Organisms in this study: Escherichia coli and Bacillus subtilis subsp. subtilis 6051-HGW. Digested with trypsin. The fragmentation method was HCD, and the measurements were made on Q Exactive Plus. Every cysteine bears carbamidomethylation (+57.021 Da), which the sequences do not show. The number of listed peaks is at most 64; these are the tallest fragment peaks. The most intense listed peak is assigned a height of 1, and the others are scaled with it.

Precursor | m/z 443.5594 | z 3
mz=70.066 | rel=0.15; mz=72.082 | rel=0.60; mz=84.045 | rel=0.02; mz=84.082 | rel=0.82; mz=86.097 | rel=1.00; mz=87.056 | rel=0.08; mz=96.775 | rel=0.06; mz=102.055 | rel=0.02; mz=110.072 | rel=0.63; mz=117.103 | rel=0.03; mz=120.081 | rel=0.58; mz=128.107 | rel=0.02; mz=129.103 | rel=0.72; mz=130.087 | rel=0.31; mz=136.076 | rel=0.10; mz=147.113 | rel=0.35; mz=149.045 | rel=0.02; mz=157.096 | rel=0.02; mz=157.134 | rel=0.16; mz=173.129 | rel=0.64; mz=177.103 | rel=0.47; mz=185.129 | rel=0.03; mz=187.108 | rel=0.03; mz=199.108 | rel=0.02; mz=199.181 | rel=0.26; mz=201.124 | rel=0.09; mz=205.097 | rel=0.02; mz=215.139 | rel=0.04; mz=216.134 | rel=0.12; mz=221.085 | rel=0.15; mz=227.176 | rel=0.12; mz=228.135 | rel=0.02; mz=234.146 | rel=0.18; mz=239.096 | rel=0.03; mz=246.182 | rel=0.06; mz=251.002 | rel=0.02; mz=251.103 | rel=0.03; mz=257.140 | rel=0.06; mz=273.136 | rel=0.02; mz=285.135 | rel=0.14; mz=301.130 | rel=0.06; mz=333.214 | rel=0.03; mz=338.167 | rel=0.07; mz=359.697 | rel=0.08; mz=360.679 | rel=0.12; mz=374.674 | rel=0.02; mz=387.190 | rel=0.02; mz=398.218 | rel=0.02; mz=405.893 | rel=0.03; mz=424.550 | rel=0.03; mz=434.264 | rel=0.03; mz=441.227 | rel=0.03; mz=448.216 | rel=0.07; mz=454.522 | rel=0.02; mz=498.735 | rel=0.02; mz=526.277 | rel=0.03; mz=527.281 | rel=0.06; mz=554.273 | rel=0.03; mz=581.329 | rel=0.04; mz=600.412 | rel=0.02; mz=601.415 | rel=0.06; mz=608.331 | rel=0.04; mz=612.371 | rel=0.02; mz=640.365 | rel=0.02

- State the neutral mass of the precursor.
  In daltons, 1327.656, from (m/z − 1.00728) × 3.

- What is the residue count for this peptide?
  Length: 11 residues.

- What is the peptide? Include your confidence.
  * GFKDYHFTVSK (high, 99%)

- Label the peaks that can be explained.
  84.08: K-17 immonium, 129.10: y1-18, 173.13: int. TV-28, 110.07: H immonium, 72.08: V immonium, 120.08: F immonium, 177.10: a2, 147.11: y1, 130.09: y1-17, 234.15: y2, 285.14: int. HF, 216.13: y2-18, 136.08: Y immonium, 201.12: int. TV, 359.70: y6^2+, 448.22: b4, 301.13: int. YH, 257.14: int. HF-28, 581.33: y5, 434.26: y4, 554.27: y9-17^2+, 333.21: y3, 187.11: int. VS, 441.23: y7^2+, 424.55: y10^3+, 374.67: b6^2+, 205.10: b2, 498.74: b8^2+, 273.14: int. YH-28